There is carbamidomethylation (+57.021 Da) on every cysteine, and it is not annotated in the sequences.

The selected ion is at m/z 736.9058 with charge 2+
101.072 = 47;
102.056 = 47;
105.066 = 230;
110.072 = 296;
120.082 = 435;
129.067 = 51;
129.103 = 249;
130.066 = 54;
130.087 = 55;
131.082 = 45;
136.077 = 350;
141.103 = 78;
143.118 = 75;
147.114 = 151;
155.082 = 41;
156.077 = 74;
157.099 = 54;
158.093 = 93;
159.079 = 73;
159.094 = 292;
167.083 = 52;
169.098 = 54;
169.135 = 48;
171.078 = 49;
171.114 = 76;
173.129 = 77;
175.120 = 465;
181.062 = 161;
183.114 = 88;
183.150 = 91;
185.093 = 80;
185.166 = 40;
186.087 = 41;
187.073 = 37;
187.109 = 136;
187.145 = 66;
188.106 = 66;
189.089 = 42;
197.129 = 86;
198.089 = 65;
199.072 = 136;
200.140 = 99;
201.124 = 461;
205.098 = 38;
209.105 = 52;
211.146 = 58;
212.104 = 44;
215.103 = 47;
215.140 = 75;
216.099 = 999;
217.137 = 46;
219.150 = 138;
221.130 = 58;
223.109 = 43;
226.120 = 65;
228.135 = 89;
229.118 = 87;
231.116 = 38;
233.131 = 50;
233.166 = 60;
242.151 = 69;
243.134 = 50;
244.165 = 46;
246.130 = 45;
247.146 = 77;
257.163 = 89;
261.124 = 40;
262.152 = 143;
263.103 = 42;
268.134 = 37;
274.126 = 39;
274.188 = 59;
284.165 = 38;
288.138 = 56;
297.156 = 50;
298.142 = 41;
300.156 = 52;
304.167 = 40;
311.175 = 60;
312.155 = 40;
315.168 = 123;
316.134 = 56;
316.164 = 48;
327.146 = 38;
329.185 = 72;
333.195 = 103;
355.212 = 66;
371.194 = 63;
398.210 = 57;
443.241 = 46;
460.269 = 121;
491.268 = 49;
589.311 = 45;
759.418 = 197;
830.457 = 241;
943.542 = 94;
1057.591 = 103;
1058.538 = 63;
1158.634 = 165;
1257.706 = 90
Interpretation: SQVTNLAGIEWVR
P(correct): 99%
Precursor error: +12.7 ppm
Share of listed intensity explained: 39%
Measured neutral mass: 1471.797 Da
Order not fixed by the main ion series: S1-Q2, G8-I9
Peak annotations:
- 101.072: imm(Q)
- 102.056: imm(E)
- 158.093: y1-17
- 159.094: imm(W)
- 175.120: y1
- 188.106: a2
- 198.089: b2-18
- 199.072: b2-17
- 216.099: b2
- 242.151: int LAG
- 257.163: y2-17
- 274.188: y2
- 297.156: b3-18
- 298.142: b3-17
- 300.156: int GIE
- 311.175: int QVT-18
- 315.168: b3
- 329.185: int QVT
- 371.194: int AGIE
- 398.210: b4-18
- 443.241: y3-17
- 460.269: y3
- 589.311: y4
- 759.418: y6
- 830.457: y7
- 943.542: y8
- 1057.591: y9
- 1158.634: y10
- 1257.706: y11

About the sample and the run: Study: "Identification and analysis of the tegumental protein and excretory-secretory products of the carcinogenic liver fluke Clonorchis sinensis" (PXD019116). The study covers Rattus norvegicus and Clonorchis sinensis. The sample: time: adult stage. Proteins were subjected to digestion with trypsin. The instrument was LTQ Orbitrap Elite.